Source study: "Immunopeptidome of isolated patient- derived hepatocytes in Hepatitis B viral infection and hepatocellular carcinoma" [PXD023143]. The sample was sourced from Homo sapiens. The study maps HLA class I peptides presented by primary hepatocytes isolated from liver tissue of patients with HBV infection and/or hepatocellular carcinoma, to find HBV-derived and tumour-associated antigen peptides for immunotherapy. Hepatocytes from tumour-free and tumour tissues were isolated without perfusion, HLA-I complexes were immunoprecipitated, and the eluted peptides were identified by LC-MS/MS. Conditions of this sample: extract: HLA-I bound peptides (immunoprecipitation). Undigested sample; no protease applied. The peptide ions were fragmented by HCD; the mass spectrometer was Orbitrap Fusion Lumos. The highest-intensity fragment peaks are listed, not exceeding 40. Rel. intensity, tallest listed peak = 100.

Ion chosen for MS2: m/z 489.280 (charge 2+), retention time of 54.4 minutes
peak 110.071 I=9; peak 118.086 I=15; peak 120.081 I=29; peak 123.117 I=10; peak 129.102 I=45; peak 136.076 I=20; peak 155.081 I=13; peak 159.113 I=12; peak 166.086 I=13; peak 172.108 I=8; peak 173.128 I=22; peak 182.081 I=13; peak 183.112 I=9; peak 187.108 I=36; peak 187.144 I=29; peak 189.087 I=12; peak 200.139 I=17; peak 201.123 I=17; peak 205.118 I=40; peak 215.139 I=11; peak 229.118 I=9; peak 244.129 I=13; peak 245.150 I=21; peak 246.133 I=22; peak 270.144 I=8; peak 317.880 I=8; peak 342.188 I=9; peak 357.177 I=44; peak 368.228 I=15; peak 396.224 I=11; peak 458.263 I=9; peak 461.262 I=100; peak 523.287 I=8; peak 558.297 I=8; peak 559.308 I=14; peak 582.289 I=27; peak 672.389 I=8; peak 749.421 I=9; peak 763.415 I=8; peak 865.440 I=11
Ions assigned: y_1 = 118.086, y_2 = 205.118, y_7 = 763.415, b_2 = 215.139, b_4 = 458.263, b_5 = 559.308, b_6 = 672.389, y_2-H2O = 187.108, a_2 = 187.144
Top hit: TLKDTITSV (confidence 0.99)
Mods: none | Formula: C42H76N10O16 | Theoretical neutral mass: 976.5441 Da | Share of listed intensity explained: 23% | Backbone bonds with an ion: 6 of 8 | Protein's organism: Homo sapiens | Neutral mass: 976.545 Da | Residues whose order the peaks leave open: T1-L2, K3-D4